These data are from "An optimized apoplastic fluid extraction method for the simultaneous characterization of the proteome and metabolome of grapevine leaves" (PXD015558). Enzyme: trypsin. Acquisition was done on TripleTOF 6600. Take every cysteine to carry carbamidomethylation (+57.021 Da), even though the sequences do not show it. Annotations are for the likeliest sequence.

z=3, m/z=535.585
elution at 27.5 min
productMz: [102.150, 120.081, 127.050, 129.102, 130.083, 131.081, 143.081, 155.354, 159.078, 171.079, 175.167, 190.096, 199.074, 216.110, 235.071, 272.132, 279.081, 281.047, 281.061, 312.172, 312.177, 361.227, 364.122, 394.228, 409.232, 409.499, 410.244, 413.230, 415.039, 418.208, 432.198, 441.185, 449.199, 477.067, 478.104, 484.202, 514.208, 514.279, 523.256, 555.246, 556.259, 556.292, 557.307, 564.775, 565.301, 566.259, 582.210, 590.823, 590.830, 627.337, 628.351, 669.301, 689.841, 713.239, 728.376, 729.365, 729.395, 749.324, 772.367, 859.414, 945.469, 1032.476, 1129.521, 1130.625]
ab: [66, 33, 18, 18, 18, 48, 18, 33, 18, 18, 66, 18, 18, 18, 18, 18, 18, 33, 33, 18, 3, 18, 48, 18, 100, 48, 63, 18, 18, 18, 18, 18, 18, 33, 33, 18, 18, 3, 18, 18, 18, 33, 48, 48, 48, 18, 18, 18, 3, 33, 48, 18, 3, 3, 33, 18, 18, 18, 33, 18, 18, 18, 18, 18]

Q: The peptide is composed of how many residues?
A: The peptide is 14 residues long.

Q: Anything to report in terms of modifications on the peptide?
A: Yes. Modification entry: oxidation on M1.

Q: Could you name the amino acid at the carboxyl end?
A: Residue: arginine (R).

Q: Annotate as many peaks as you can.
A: 120.081 (immonium F) | 171.079 (b2-CH4SO) | 235.071 (b2) | 312.177 (y2) | 364.122 (b3) | 409.232 (y3) | 449.199 (internal-ETAF) | 556.259 (b5-H2O) | 556.292 (y4) | 564.775 (y10^2) | 627.337 (y5) | 728.376 (y6) | 729.365 (y13^2)

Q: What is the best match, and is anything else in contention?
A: M(ox)SEIPSSETAFPHR
Estimated confidence: 0.99
Alternatives: none in contention